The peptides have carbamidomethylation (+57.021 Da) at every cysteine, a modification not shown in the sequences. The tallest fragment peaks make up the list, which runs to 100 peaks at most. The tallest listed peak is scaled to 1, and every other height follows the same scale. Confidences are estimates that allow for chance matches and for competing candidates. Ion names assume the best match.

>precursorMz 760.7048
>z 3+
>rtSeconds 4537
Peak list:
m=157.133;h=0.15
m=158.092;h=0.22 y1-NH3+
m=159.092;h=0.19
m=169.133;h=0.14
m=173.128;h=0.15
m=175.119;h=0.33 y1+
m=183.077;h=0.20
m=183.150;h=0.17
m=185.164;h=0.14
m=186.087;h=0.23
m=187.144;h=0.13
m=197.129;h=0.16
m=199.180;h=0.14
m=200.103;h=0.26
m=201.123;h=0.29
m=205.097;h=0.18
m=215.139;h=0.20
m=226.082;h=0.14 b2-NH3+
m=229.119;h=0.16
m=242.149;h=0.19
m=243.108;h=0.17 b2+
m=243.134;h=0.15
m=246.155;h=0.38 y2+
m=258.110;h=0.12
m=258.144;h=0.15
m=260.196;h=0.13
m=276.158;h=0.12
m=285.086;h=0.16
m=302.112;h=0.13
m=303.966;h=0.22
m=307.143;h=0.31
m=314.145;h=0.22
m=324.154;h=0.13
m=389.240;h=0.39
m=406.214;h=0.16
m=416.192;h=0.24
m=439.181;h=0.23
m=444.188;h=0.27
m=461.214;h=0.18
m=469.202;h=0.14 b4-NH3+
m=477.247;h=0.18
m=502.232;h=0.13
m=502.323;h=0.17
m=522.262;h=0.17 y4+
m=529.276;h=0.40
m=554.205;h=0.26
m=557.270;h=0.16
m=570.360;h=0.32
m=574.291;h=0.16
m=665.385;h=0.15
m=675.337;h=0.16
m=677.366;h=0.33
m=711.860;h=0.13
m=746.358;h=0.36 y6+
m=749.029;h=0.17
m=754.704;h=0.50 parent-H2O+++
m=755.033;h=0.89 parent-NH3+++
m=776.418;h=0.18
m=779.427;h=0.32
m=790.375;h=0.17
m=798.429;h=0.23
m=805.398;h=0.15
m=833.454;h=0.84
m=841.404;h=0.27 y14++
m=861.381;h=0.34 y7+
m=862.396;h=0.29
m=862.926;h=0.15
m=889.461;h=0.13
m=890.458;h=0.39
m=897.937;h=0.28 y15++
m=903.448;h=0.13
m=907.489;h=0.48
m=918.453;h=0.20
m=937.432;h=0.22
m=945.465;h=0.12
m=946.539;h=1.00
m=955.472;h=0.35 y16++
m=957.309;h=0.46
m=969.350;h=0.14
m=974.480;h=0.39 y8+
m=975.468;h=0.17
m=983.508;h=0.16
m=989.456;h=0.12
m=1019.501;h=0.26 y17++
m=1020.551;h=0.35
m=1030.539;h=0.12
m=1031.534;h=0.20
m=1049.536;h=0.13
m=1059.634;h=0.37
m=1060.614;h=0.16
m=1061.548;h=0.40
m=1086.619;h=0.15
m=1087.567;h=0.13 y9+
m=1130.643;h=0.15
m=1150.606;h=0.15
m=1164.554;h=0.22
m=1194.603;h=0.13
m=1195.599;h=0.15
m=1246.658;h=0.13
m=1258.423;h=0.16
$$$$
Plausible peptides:
1) QNKDLMELQALIDSHFEAR with a sodium ion in place of a proton (+21.982 Da) (unlocalised) (confidence 0.90)
From protein: Troponin T, fast skeletal muscle (Tnnt3, Q9QZ47)
Neutral mass: 2279.093 Da

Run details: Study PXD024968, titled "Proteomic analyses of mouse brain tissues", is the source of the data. The specimen is from Mus musculus. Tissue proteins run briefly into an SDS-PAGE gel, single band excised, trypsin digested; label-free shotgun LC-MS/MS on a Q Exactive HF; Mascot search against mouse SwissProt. Proteins were proteolysed with trypsin. MS2 spectra: HCD, acquired on Q Exactive HF.